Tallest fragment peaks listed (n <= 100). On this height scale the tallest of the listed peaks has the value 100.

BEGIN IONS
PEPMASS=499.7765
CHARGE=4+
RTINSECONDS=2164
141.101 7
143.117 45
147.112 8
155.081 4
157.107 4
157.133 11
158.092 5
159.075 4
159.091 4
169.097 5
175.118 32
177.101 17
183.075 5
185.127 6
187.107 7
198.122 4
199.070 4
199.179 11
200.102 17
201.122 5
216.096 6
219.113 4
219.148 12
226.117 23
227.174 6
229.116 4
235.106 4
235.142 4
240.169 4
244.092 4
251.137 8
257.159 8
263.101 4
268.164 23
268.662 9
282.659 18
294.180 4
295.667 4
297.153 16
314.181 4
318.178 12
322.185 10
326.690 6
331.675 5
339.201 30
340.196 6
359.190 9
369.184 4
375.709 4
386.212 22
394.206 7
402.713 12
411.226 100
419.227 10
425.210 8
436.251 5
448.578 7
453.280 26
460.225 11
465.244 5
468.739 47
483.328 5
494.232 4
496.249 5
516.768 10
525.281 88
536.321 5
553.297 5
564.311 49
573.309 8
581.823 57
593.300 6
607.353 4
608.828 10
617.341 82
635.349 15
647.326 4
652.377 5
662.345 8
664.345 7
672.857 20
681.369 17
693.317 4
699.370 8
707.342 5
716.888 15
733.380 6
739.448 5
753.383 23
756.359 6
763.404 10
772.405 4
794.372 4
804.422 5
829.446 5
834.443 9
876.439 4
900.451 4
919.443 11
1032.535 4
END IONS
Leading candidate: (cam)-LPAPQAQAIIDAAHRPNR
Confidence: likely
Peak labels: 141.101 internal-PA-CO, 143.117 a1, 157.107 y1-H2O, 157.133 internal-AI-CO, 158.092 y1-NH3, 169.097 internal-PA, 175.118 y1, 185.127 internal-AI, 198.122 internal-PQ-CO, 199.179 internal-II-CO, 200.102 internal-QA, 201.122 internal-ID-CO, 226.117 internal-PQ, 227.174 internal-II, 229.116 internal-ID, 240.169 a2, 268.164 b2, 297.153 internal-APQ, 331.675 y5-NH3^2, 339.201 b3, 369.184 y3-NH3, 375.709 y6^2, 386.212 y3, 394.206 internal-PAPQ, 402.713 y7-NH3^2, 411.226 y7^2, 425.210 internal-PQAQ, 436.251 b4, 460.225 y8-NH3^2, 465.244 internal-PAPQA, 468.739 y8^2, 496.249 internal-PQAQA, 516.768 y9-NH3^2, 525.281 y9^2, 553.297 y15^3, 564.311 b5, 573.309 y10-NH3^2, 581.823 y10^2, 593.300 internal-PAPQAQ, 607.353 a6, 608.828 y11-NH3^2, 617.341 y11^2, 635.349 b6, 662.345 y5-NH3, 672.857 y12-NH3^2, 681.369 y12^2, 716.888 y13^2, 733.380 y6-NH3, 763.404 b7, 772.405 y14-NH3^2, 804.422 y7-NH3, 829.446 y15^2, 834.443 b8, 919.443 y8-NH3, 1032.535 y9-NH3

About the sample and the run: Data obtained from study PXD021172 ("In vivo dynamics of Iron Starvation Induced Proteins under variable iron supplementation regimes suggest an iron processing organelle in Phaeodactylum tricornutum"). The sample was prepared from Phaeodactylum tricornutum. Conditions of this sample: material: cells. The digestion used trypsin. Measurements were performed with Q Exactive Plus as the instrument.